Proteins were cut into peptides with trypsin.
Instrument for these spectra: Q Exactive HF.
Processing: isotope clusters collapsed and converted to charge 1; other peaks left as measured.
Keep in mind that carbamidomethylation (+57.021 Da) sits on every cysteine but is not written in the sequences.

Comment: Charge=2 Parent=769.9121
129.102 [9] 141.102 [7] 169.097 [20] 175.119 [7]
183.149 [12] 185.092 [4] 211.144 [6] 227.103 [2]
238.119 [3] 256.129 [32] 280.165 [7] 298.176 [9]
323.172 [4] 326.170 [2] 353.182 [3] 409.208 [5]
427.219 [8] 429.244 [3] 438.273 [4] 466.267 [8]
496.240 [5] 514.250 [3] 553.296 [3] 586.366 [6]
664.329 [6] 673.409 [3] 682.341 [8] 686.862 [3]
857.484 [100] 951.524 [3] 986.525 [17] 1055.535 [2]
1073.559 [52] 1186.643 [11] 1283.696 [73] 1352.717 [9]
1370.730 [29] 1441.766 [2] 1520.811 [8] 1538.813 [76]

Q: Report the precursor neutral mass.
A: In daltons, 1537.810, from (m/z − 1.00728) × 2.

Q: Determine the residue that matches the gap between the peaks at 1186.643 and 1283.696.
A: Spacing 97.053 -> proline (P), residue mass 97.053.

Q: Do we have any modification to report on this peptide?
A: No modifications to list.

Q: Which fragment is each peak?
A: 175.12 -> y1 +R, 586.37 -> y5, 857.48 -> y8 +PSS, 429.24 -> y8^2, 986.53 -> y9 +E, 1073.56 -> y10 +S, 1186.64 -> y11 +I, 1283.70 -> y12 +P, 1370.73 -> y13 +S, 1441.77 -> y14 +A, 169.10 -> b2 +PA, 256.13 -> b3 +S, 353.18 -> b4 +P, 466.27 -> b5 +I, 553.30 -> b6 +S, 682.34 -> b7 +E, 1352.72 -> y13-H2O, 238.12 -> b3-H2O, 664.33 -> b7-H2O, 141.10 -> a2, 438.27 -> a5, 1538.81 -> prec, 183.15 -> PI-CO internal, 185.09 -> SP internal, 211.14 -> PI internal, 227.10 -> EP internal, 280.17 -> SPI-H2O internal, 298.18 -> SPI internal, 427.22 -> PISE internal

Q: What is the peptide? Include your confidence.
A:
1. PASPISEPSSPSKVR (confident, 99%)

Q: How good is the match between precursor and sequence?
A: The deviation from the calculated m/z of 769.9123 is -0.2 ppm.

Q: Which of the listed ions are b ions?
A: b2, b3, b4, b5, b6 and b7.

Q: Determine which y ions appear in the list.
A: y1, y5, y8, y9, y10, y11, y12, y13 and y14.